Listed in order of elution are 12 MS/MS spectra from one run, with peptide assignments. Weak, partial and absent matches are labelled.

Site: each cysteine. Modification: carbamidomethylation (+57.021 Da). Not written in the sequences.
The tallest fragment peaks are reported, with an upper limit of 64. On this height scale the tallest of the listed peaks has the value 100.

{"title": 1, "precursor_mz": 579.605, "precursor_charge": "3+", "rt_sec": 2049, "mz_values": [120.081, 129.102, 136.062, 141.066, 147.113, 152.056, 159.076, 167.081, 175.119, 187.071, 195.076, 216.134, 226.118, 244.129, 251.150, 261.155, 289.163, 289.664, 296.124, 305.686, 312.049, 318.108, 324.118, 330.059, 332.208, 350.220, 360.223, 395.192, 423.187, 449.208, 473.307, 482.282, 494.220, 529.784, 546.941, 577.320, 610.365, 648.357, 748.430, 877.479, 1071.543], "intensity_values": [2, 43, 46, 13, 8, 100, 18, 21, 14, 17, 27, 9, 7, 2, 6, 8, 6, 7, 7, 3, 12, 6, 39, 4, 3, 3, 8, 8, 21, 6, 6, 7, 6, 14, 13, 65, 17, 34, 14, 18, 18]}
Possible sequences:
* GEAS(ph)KSQEMVHLVNK (50%)
* GEASKS(ph)QEMVHLVNK (40%)
The peaks do not settle the modification site.
Organism: Homo sapiens
Assigned peaks, taking the likeliest candidate: 129.102 is y1-H2O, 159.076 is a2, 610.365 is y5, 187.071 is b2, 546.941 is parent-H3PO4^3, 147.113 is y1, 261.155 is y2, 360.223 is y3, 473.307 is y4, 305.686 is y5^2, 244.129 is y2-NH3

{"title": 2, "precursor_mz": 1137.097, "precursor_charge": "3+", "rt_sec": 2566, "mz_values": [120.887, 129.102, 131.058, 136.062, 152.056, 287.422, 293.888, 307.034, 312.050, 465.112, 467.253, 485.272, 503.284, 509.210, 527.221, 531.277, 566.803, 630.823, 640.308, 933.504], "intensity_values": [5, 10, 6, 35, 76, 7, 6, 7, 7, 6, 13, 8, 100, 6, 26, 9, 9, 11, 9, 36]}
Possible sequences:
* GTGS(ph)GGQLQDLDCSS(ph)S(ph)DDEGAAQNSTKPSATK (10%)
* GTGS(ph)GGQLQDLDCS(ph)SS(ph)DDEGAAQNSTKPSATK (10%)
* GTGS(ph)GGQLQDLDCS(ph)S(ph)SDDEGAAQNSTKPSATK (10%)
* GT(ph)GSGGQLQDLDCSS(ph)S(ph)DDEGAAQNSTKPSATK (5%)
The peaks do not settle the modification site.
Assigned peaks, taking the likeliest candidate: 503.284 is y5, 933.504 is y9, 527.221 is b7-H3PO4, 467.253 is y9^2, 630.823 is y13^2, 129.102 is y1-H2O, 566.803 is y11^2, 531.277 is y10^2, 640.308 is b8-H3PO4, 485.272 is y5-H2O

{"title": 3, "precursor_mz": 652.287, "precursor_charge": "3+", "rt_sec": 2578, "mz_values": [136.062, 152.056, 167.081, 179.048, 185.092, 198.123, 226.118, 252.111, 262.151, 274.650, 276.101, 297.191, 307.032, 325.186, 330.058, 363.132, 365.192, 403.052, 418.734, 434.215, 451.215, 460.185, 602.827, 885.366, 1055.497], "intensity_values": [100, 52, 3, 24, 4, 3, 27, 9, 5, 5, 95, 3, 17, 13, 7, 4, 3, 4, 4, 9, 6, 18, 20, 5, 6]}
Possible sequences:
* NHLS(ph)PQQGGATPQVPSPC (95%)
Modifications: phosphorylation on S4; Calculated mass: 1953.8404 Da; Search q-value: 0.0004; Organism: Homo sapiens
Assigned peaks: 276.101 is y2, 179.048 is y1, 460.185 is y4, 325.186 is int PQV, 434.215 is b4-H3PO4, 252.111 is b2, 451.215 is b9-H3PO4^2, 885.366 is b7, 363.132 is y3, 365.192 is b3

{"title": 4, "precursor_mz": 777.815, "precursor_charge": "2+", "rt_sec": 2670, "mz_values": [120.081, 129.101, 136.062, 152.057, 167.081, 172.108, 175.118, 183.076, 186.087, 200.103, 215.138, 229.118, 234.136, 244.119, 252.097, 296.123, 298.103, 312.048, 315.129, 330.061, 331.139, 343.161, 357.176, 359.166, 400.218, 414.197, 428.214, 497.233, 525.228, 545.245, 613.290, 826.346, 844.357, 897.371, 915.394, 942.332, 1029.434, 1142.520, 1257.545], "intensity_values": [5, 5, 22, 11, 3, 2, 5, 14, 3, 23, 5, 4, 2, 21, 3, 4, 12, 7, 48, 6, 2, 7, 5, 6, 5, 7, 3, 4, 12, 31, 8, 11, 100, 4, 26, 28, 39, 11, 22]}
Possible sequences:
* AQDLNAPSDWDS(ph)R (99%)
Modifications: phosphorylation on S12; Calculated mass: 1553.6148 Da; Organism: Homo sapiens
Assigned peaks: 844.357 is y7-H3PO4, 315.129 is b3, 1029.434 is y9-H3PO4, 545.245 is y4-H3PO4, 942.332 is y7, 915.394 is y8-H3PO4, 200.103 is b2, 1257.545 is y11-H3PO4, 183.076 is b2-NH3, 298.103 is b3-NH3, 525.228 is b5-NH3, 1142.520 is y10-H3PO4, 613.290 is b6, 414.197 is int DLNA, 343.161 is int DLN, 359.166 is y3-H3PO4, 400.218 is a4, 175.118 is y1, 357.176 is int QDL, 229.118 is int DL, 186.087 is int NA, 428.214 is b4, 172.108 is a2

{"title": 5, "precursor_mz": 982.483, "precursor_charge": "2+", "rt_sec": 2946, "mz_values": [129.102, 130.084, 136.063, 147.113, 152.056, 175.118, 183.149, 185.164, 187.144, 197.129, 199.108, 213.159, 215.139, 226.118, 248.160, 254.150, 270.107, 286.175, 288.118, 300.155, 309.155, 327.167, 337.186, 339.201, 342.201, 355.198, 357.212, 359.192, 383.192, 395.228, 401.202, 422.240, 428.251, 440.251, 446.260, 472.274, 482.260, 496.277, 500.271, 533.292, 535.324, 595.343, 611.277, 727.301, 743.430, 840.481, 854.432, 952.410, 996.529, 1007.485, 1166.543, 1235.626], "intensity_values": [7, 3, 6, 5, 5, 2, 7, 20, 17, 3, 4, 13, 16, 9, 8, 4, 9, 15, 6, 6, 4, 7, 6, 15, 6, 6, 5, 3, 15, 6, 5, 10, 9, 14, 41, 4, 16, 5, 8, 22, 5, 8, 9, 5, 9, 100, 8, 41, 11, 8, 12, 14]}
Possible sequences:
* VLEGTIEQSS(ph)PPLSPTTK (95%)
Modifications: phosphorylation on S10; Calculated mass: 1962.9551 Da; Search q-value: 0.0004; Organism: Homo sapiens
Assigned peaks: 840.481 is y8, 446.260 is y4, 533.292 is y5, 185.164 is a2, 187.144 is int TI-CO, 482.260 is b5-H2O, 215.139 is int TI, 213.159 is b2, 996.529 is y10-H3PO4, 428.251 is y4-H2O, 743.430 is y7, 270.107 is int EGT-H2O, 1007.485 is y9, 595.343 is b6-H2O, 500.271 is b5, 248.160 is y2, 129.102 is y1-H2O, 342.201 is b3, 395.228 is int PPLS, 300.155 is int LEG, 288.118 is int EGT, 147.113 is y1, 401.202 is int LEGT, 496.277 is int PLSPT, 472.274 is a5, 199.108 is int PT, 197.129 is int TI-H2O, 130.084 is y1-NH3

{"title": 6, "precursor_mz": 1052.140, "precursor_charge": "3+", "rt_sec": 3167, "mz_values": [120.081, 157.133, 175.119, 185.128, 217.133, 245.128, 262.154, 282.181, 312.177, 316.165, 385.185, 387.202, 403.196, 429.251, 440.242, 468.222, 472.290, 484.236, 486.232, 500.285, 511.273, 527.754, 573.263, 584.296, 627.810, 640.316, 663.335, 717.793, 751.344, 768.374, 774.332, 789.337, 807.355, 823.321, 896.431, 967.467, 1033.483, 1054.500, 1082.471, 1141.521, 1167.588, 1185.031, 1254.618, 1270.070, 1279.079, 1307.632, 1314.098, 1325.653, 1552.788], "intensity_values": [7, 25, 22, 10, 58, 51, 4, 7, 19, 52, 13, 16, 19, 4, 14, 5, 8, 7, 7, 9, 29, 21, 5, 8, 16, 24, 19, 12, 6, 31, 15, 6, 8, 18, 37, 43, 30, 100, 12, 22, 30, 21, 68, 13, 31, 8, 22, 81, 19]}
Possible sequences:
* ALPFASTSSEGSNS(ph)ADNIASLSAQQEAQHR (50%)
* ALPFASTSSEGS(ph)NSADNIASLSAQQEAQHR (45%)
The peaks do not settle the modification site.
Organism: Homo sapiens
Assigned peaks, taking the likeliest candidate: 1054.500 is y9, 1325.653 is y12, 1254.618 is y11, 217.133 is int PF-CO, 316.165 is int PFA, 245.128 is int PF, 967.467 is y8, 896.431 is y7, 768.374 is y6, 1279.079 is y25-H3PO4^2, 1167.588 is y10, 1033.483 is y20-H3PO4^2, 511.273 is y4, 157.133 is a2, 640.316 is y5, 175.119 is y1, 1141.521 is y22-H3PO4^2, 527.754 is y9^2, 1185.031 is y23-H3PO4^2, 312.177 is y2, 1552.788 is y14, 663.335 is y12^2, 403.196 is int PFAS, 627.810 is y11^2, 1082.471 is y20^2, 185.128 is b2, 500.285 is b5, 1307.632 is y12-H2O, 584.296 is y10^2, 472.290 is a5, 282.181 is b3, 120.081 is immonium F, 484.236 is y8^2, 751.344 is y6-NH3, 429.251 is b4

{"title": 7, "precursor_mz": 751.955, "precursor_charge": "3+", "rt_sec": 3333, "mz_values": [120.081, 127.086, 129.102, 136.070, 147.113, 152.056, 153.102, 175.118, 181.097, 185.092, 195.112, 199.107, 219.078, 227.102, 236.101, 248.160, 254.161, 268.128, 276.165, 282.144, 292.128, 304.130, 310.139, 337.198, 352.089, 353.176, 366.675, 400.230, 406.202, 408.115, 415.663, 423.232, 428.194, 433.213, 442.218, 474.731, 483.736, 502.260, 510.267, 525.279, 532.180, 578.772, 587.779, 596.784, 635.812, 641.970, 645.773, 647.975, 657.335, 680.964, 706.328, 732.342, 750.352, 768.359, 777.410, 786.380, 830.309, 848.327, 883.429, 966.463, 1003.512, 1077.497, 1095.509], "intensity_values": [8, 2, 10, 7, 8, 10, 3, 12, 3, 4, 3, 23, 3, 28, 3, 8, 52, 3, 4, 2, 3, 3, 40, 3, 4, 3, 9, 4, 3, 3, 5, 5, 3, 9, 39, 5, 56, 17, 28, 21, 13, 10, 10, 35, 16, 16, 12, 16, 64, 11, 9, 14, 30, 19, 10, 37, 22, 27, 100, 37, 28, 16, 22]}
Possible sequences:
* RPTS(ph)TSSS(ph)PET(ph)PEFSTFR (25%)
* RPT(ph)STSSS(ph)PET(ph)PEFSTFR (20%)
* RPTSTS(ph)SS(ph)PET(ph)PEFSTFR (10%)
* RPTST(ph)SSS(ph)PET(ph)PEFSTFR (10%)
The peaks do not settle the modification site.
Assigned peaks, taking the likeliest candidate: 883.429 is y7, 657.335 is y5, 483.736 is y8-H3PO4^2, 254.161 is b2, 442.218 is y7^2, 966.463 is y8-H3PO4, 786.380 is y6, 596.784 is y10-H3PO4^2, 510.267 is y4, 227.102 is int PE, 199.107 is int PT, 1095.509 is y9-H3PO4, 525.279 is b5-H3PO4, 768.359 is y6-H2O, 175.118 is y1, 645.773 is y10^2, 433.213 is y7-H2O^2, 120.081 is immonium F, 423.232 is y3, 352.089 is int SS(ph)P, 408.115 is int PET(ph), 337.198 is b3-H2O, 181.097 is int PT-H2O

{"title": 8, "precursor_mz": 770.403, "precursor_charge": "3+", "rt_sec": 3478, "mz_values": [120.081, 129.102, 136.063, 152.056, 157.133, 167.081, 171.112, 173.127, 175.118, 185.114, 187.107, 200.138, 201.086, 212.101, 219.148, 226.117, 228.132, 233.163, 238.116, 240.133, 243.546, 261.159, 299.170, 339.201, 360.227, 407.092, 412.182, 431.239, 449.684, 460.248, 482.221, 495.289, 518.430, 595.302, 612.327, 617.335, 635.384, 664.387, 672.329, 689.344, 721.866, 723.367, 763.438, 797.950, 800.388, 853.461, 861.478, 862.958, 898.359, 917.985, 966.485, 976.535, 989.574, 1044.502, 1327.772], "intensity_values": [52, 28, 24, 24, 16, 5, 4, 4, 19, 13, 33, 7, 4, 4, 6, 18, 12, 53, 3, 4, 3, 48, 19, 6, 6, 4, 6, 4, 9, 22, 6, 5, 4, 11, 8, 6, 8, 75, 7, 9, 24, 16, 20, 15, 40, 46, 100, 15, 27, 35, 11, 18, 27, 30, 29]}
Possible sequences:
* IFVQES(ph)PTPQIKPEYLALR (98%)
Modifications: phosphorylation on S6; Calculated mass: 2308.1868 Da; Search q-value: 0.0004; Organism: Homo sapiens
Assigned peaks: 861.478 is y7, 664.387 is y11^2, 233.163 is a2, 120.081 is immonium F, 261.159 is b2, 1327.772 is y11, 989.574 is y8, 763.438 is y13^2, 175.118 is y1, 226.117 is int PQ, 797.950 is y14-H3PO4^2, 228.132 is int VQ, 966.485 is y16-H2O^2, 635.384 is y5, 200.138 is int VQ-CO, 339.201 is int PQI, 360.227 is b3, 495.289 is y8^2, 431.239 is y7^2

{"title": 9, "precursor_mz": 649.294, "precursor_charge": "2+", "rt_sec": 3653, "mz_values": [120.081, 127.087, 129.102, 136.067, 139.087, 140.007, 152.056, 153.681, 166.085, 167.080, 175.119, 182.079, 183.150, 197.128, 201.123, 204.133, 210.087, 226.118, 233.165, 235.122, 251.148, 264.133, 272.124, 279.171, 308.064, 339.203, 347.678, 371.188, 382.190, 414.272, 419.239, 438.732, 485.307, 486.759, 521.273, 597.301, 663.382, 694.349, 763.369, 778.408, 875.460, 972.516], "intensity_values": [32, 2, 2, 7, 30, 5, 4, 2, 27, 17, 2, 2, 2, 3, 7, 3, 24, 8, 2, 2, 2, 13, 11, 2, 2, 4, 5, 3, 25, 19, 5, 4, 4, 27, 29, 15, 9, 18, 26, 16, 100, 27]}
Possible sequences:
* ASS(ph)PPDRIDIF (90%)
* AS(ph)SPPDRIDIF (5%)
The peaks do not settle the modification site.
Modifications: phosphorylation on S3; Calculated mass: 1296.5751 Da; Organism: Homo sapiens
Assigned peaks, taking the likeliest candidate: 875.460 is y7, 120.081 is immonium F, 521.273 is y9-H3PO4^2, 486.759 is y8^2, 972.516 is y8, 166.085 is y1, 694.349 is int PPDRID, 778.408 is y6, 597.301 is int PDRID, 663.382 is y5, 279.171 is y2, 308.064 is b3-H2O

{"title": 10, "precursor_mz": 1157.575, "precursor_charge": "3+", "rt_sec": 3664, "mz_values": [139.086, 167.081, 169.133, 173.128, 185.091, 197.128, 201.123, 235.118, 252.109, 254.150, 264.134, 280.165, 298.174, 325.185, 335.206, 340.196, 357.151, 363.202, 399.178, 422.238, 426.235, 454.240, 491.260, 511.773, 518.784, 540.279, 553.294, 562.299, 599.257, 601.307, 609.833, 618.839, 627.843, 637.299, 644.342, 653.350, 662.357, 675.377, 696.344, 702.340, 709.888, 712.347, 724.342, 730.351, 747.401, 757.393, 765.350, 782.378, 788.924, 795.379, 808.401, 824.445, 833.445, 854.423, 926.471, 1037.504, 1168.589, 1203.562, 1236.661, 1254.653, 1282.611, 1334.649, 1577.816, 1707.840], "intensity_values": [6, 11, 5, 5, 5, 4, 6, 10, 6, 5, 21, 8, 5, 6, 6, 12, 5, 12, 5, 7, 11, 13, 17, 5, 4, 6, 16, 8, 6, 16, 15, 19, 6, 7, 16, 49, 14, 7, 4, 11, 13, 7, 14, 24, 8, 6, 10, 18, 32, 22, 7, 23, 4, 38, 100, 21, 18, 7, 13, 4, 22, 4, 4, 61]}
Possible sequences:
* S(ph)PPVQPHTPVTISLGTAPSLQNNQPVEFNHAI (75%)
* SPPVQPHT(ph)PVTISLGTAPSLQNNQPVEFNHAI (25%)
The peaks do not settle the modification site.
Organism: Homo sapiens
Assigned peaks, taking the likeliest candidate: 926.471 is y8, 1707.840 is y15, 854.423 is y15^2, 730.351 is y6, 1282.611 is y11, 264.134 is b3-H3PO4, 1037.504 is y9-NH3, 618.839 is b12-H3PO4^2, 491.260 is b5-H3PO4, 601.307 is y5, 662.357 is b13-H3PO4^2, 724.342 is int PVEFNH, 454.240 is y4, 1236.661 is b12-H3PO4, 340.196 is y3, 363.202 is b4-H3PO4, 702.340 is b13-H2O^2, 426.235 is int PSLQ, 167.081 is b2-H3PO4, 235.118 is int PH, 280.165 is int TPV-H2O, 562.299 is b11-H3PO4^2, 747.401 is b15-H3PO4^2, 1203.562 is b11-H2O, 422.238 is int PPVQ, 252.109 is int NH, 540.279 is int PSLQN, 201.123 is int VT, 325.185 is int PVQ, 185.091 is int PS, 357.151 is int QNN, 169.133 is int PV-CO, 511.773 is b10-H3PO4^2, 399.178 is int FNH, 173.128 is int VT-CO, 298.174 is int TPV, 197.128 is int PV, 1334.649 is b12, 833.445 is b17-H3PO4^2

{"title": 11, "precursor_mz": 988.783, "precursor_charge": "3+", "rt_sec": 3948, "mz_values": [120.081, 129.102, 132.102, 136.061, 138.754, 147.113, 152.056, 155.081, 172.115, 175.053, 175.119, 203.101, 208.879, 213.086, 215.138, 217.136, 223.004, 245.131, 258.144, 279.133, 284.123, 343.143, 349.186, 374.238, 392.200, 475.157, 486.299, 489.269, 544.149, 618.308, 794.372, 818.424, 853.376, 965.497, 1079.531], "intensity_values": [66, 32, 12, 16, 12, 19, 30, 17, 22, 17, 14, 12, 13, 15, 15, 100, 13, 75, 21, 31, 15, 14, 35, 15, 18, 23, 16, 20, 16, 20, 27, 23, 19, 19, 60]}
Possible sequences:
* MLFSSALVSS(ph)HSDNESLGGFSIEDVQK (15%)
* MLFSSALVS(ph)SHSDNESLGGFSIEDVQK (15%)
* MLFSSALVSSHS(ph)DNESLGGFSIEDVQK (15%)
* MLFSS(ph)ALVSSHSDNESLGGFSIEDVQK (15%)
The peaks do not settle the modification site.
Assigned peaks, taking the likeliest candidate: 217.136 is a2, 245.131 is b2, 120.081 is immonium F, 1079.531 is y10, 129.102 is y1-H2O, 818.424 is y7, 258.144 is y2-NH3, 489.269 is y4, 618.308 is y5, 965.497 is y8, 147.113 is y1, 392.200 is b3, 374.238 is y3

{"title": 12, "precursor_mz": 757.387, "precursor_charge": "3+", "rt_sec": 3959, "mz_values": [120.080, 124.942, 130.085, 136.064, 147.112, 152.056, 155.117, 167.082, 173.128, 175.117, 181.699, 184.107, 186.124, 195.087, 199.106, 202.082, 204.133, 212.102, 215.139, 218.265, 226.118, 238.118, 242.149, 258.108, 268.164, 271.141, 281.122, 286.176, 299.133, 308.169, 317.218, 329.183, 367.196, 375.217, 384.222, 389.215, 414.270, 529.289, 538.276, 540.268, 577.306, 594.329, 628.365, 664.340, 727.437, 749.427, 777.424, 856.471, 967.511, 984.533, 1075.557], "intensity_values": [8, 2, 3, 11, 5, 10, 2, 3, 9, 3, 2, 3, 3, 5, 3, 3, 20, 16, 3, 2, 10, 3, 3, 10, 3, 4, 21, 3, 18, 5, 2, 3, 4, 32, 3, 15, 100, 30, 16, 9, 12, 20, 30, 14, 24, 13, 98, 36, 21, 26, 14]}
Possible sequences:
* HGISTVS(ph)LPNSLQEVVDPLGK (65%)
* HGIS(ph)TVSLPNSLQEVVDPLGK (20%)
* HGIST(ph)VSLPNSLQEVVDPLGK (10%)
The peaks do not settle the modification site.
Organism: Homo sapiens
Assigned peaks, taking the likeliest candidate: 414.270 is y4, 777.424 is b8-H3PO4, 856.471 is y8, 628.365 is y6, 984.533 is y9, 727.437 is y7, 967.511 is y9-NH3, 281.122 is int PNS-H2O, 204.133 is y2, 299.133 is int PNS, 212.102 is int PN, 538.276 is b11-H3PO4^2, 389.215 is b8-H3PO4^2, 1075.557 is b11-H3PO4, 664.340 is b7-H3PO4, 577.306 is b6-H2O, 258.108 is int QE, 147.112 is y1, 195.087 is b2, 308.169 is b3, 184.107 is int PN-CO, 329.183 is int SLQ, 242.149 is int LQ, 268.164 is int PLG, 186.124 is y2-H2O, 202.082 is int NS, 130.085 is y1-NH3, 317.218 is y3

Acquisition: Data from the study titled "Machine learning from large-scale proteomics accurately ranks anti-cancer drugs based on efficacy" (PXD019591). Sampled organism(s): Homo sapiens. The sample: material: cancer cell line. The protease used was trypsin. Measurements were performed with Q Exactive Plus as the instrument.